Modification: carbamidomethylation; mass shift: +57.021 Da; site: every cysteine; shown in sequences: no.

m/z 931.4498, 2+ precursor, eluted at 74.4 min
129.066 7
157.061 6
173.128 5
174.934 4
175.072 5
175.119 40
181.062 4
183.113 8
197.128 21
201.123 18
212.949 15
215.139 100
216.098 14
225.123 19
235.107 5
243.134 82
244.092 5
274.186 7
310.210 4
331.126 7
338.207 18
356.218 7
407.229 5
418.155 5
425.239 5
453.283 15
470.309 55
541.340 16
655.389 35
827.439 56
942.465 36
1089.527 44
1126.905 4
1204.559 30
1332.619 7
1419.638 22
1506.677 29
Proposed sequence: ELLSSQDFDGDNAPVVR
Estimated confidence: very high, 99%
Mods: none; Formula: C79H124N22O30; Calculated monoisotopic mass: 1860.8854 Da; Mass error: -0.2 ppm; Matched intensity: 94%; Bonds covered: 13 of 16; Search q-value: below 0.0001; Protein match: Elongation factor Tu (tuf, A0A147F023); Protein positions: 159-175; Observed mass: 1860.885 Da
Ion assignments: y1 +R at 175.119, y2 +V at 274.186, y4 +PV at 470.309, y5 +A at 541.340, y6 +N at 655.389, y8 +GD at 827.439, y9 +D at 942.465, y10 +F at 1089.527, y11 +D at 1204.559, y12 +Q at 1332.619, y13 +S at 1419.638, y14 +S at 1506.677, b2 +EL at 243.134, b3 +L at 356.218, y4-NH3 at 453.283, b2-H2O at 225.123, b3-H2O at 338.207, b4-H2O at 425.239, a2 at 215.139, int. SS-H2O at 157.061, int. LS-CO at 173.128, int. SS at 175.072, int. LS-H2O at 183.113, int. PV at 197.128, int. LS at 201.123, int. SQ at 216.098, int. QD at 244.092, int. SQD at 331.126, int. SSQD at 418.155

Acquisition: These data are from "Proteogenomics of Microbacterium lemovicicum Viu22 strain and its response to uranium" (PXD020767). Sample species: Microbacterium sp. LEw-1055. Proteins separated by SDS-PAGE, bands sliced and digested with trypsin; peptides analysed by nanoLC-MS/MS on a Q Exactive HF with a 180-min gradient. Conditions of this sample: strain: Viu22. Digested with trypsin. The mass spectrometer was Q Exactive HF.